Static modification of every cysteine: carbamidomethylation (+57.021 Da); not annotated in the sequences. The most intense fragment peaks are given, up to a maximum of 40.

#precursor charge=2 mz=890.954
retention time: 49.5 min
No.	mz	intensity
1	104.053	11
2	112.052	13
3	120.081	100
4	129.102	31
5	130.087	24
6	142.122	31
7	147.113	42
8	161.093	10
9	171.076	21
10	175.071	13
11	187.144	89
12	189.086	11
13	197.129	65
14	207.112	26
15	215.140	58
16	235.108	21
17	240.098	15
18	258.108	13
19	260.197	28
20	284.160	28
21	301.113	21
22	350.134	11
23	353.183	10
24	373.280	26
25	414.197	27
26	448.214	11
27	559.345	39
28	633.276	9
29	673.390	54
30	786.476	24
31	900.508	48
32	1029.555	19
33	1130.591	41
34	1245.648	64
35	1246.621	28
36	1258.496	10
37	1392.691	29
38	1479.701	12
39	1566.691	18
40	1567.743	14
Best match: ITSSFDTENLNGELIK
Certainty: 99%
Theoretical neutral mass: 1779.8891 Da
Intensity explained: 84%
Backbone bonds with an ion: 12 of 15
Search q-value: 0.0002
Residues the ladder does not order: I1-T2, G12-E13
Fragment assignments: {"imm(F)": 120.08, "a2": 187.14, "b2-H2O": 197.13, "y11": 1245.65, "b2": 215.14, "y6": 673.39, "y8": 900.51, "y1": 147.11, "y10": 1130.59, "y5": 559.35, "y1-H2O": 129.10, "y12": 1392.69, "b3-H2O": 284.16, "y2": 260.20, "int LNGE": 414.20, "int SF-CO": 207.11, "y3": 373.28, "y1-NH3": 130.09, "y7": 786.48, "int TS-H2O": 171.08, "int SF": 235.11, "int NGE": 301.11, "y9": 1029.56, "int SS": 175.07, "int TS": 189.09, "int SFD": 350.13, "int TS-CO": 161.09, "b6-H2O": 633.28}

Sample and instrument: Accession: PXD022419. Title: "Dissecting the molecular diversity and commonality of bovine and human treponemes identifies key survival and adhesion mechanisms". The sample: organism: Treponema pedis; material: cell pellet. Protease used: trypsin. MS used: Q Exactive.